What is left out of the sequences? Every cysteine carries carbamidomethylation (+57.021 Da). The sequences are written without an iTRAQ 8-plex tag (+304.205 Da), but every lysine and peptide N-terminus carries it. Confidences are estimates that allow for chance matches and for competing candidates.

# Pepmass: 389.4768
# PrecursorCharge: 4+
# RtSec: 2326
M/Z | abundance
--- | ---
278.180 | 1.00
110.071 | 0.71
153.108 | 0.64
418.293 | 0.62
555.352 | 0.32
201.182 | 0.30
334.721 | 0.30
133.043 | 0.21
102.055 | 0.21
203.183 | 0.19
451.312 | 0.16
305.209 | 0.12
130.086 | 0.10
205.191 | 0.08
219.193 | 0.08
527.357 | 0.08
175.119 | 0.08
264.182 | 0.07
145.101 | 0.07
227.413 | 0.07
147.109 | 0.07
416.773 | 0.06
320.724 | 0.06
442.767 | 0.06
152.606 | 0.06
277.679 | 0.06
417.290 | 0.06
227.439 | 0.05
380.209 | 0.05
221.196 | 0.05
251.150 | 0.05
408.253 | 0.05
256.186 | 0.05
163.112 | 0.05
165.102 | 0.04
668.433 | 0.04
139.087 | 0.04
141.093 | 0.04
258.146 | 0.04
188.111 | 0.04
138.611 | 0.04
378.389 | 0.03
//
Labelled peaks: b(2)^2+ (278.180); H immonium (110.071); b(1) (418.293); b(2) (555.352); b(3)^2+ (334.721); C(cam) immonium (133.043); E immonium (102.055); y(1) (451.312); tag ion (305.209); a(2) (527.357); internal HL (251.150); b(4)^2+ (408.253); b(3) (668.433)
ID: IHLFCEK - 0.95
Molecular formula: C57[13C]14H115N17[15N]2O17S; Theoretical neutral mass: 1553.8849 Da; Precursor mass error: -4.4 ppm; Observed mass: 1553.878 Da; Residues whose order the peaks leave open: C5-E6

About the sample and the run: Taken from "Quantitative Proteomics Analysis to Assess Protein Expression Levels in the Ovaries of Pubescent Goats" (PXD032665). In terms of species, the sample is from Capra hircus. Sample details: strain: Anhui white goat; material: ovary; itraq mix: prepubertal and pubertal ovaries. Proteolysis was carried out with trypsin. The experiment used Q Exactive HF as its mass spectrometer.